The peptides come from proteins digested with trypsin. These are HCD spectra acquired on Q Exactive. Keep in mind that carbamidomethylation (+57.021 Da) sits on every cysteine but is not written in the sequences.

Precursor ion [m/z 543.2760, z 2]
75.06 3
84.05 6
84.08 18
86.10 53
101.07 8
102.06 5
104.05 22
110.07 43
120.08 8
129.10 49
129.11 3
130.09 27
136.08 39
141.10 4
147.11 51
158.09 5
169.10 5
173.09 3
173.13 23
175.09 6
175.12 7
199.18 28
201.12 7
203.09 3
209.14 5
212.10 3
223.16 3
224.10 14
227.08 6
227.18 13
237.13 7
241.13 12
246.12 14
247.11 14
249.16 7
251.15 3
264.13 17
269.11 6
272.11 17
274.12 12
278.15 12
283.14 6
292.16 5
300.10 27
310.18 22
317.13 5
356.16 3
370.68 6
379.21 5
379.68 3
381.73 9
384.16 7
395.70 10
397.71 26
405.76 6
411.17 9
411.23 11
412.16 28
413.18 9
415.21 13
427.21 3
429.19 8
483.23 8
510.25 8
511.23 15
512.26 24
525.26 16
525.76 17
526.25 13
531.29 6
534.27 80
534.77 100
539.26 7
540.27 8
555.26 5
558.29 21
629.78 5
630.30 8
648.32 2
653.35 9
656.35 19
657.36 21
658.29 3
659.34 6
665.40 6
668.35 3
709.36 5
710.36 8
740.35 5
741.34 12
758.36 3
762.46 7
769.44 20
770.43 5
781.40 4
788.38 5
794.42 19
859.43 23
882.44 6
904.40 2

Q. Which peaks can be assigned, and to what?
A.
m/z 147.11: y1 +K
m/z 310.18: y2 +Y
m/z 558.29: y4 +FT
m/z 657.36: y5 +V
m/z 794.42: y6 +H
m/z 397.71: y6++
m/z 429.19: b3 +QYH
m/z 129.10: y1-H2O
m/z 130.09: y1-NH3
m/z 292.16: y2-H2O
m/z 274.12: b2-H2O
m/z 412.16: b3-NH3
m/z 510.25: b4-H2O
m/z 511.23: b4-NH3
m/z 758.36: b6-H2O
m/z 379.68: b6-H2O++
m/z 101.07: a1
m/z 264.13: a2
m/z 534.27: precursor-H2O++
m/z 209.14: internal-HV-CO
m/z 237.13: internal-HV
m/z 84.05: immonium Q-NH3
m/z 84.08: immonium K-NH3
m/z 110.07: immonium H
m/z 120.08: immonium F
m/z 136.08: immonium Y

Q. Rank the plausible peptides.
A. QYHVFTYK
Confidence in the match: almost certain

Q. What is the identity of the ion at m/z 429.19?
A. m/z 429.19 represents b3, namely the first 3 residues (QYH), charge 1+.

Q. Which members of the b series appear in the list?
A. b3.

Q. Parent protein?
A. Isocitrate dehydrogenase [NADP] (PSYICH_LOCUS5210, A0A9P0CM69), residues 199 to 206.